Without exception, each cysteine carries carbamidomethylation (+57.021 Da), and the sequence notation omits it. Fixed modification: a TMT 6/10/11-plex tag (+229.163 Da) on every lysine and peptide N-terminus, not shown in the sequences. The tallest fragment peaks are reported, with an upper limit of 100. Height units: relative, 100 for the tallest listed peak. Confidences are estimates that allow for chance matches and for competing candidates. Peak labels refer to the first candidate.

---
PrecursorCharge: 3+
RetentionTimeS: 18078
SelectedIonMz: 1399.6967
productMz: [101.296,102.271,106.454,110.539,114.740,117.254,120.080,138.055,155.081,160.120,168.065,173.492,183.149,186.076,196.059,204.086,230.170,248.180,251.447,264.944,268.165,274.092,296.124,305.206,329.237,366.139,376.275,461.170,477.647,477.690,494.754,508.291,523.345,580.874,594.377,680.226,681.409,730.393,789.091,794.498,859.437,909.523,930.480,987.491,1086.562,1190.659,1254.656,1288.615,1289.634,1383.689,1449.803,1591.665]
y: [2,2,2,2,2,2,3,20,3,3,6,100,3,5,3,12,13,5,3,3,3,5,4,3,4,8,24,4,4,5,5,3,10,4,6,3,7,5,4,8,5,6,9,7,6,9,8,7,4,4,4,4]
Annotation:
376.28 → y1+ +K
523.35 → y2+ +F
594.38 → y3+ +A
681.41 → y4+ +S
794.50 → y5+ +L
909.52 → y6+ +D
1254.66 → y9+ +PTM[Oxidation]
1383.69 → y10+ +E
329.24 → b1+ +V
730.39 → b5+
859.44 → b6+ +E
930.48 → b7+ +A
987.49 → b8+ +G
1086.56 → b9+ +V
1288.62 → b11+ +SD
1190.66 → y9-CH4SO+
268.17 → int LGP
461.17 → int PTM[Oxidation]D
120.08 → immonium F
230.17 → intact tag
Suggested sequence: VSAENEAGVSDPSEILGPLTADDAFVEPTM[Oxidation]DLSAFK - 90%
Modified residues: oxidation on M30; Elemental formula: C178[13C]8H292N40[15N]2O65S; Calculated mass: 4196.0764 Da; Error: -1.9 ppm; Neutral mass: 4196.068 Da; Stretches of unproven order: S2-N5, S10-D11, P12-V26, P28-M30

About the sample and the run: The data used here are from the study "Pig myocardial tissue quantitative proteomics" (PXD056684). The specimen is from Sus scrofa domesticus. Myocardial proteins were digested with trypsin on 30K filters and labelled with TMT10plex. Peptides were separated on a 50 cm C18 nano-column with a 300 min gradient and analysed on an Orbitrap Fusion by DDA with HCD fragmentation. The digesting enzyme was trypsin. Which instrument and fragmentation? Orbitrap Fusion and HCD.